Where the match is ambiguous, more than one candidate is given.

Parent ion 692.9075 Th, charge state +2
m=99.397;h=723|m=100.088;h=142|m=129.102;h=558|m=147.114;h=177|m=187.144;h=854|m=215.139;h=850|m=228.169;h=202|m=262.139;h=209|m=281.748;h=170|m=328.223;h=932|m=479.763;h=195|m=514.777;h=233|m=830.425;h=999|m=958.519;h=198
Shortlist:
#1 TILVKPSGVEVDK [firm, 99%]
Molecular formula: C62H109N15O20
Monoisotopic mass: 1383.7973 Da
Precursor error: +2.2 ppm
Taxon: Xenopus laevis
Neutral mass: 1383.800 Da
Order not fixed by the main ion series: T1-I2, P6-V11
Peak labels:
y1-H2O+ 129.102
y1+ 147.114
a2+ 187.144
b2+ 215.139
int VK 228.169
y2+ 262.139
b3+ 328.223
y9++ 479.763
y8+ 830.425
y9+ 958.519

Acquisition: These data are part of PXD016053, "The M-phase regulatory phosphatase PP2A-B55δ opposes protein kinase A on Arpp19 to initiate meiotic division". Material from Xenopus laevis was analysed. The proteins underwent trypsin digestion. Measured on Q Exactive Plus.